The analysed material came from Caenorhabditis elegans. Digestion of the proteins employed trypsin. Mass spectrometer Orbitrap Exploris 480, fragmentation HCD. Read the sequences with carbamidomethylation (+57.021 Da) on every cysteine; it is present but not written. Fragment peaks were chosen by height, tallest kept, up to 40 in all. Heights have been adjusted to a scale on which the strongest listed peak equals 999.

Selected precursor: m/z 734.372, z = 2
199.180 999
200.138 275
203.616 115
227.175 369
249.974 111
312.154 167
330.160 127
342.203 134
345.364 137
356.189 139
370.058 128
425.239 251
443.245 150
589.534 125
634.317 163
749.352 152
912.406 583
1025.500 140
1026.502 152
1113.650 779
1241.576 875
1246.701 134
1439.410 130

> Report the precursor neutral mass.
1466.729 Da, calculated as (m/z − 1.00728) × 2.

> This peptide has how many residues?
Residues: 12.

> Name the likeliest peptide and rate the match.
LIDTIYDNEMLK
Reliability: 0.99

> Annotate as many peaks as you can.
| m/z | ion |
|---|---|
| 199.18 | a2 |
| 1241.58 | y10 |
| 912.41 | y7 |
| 227.18 | b2 |
| 425.24 | b4-H2O |
| 634.32 | y5 |
| 749.35 | y6 |
| 1026.50 | y8 M+1 |
| 443.25 | b4 |
| 1025.50 | y8 |
| 342.20 | b3 |

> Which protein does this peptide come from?
Intron-binding protein aquarius (emb-4, Q9U1Q7), residues 44 to 55.

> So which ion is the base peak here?
Identity of m/z 199.180: a2 - the first 2 residues (LI), charge 1+, minus CO.

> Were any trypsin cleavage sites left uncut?
The peptide contains none.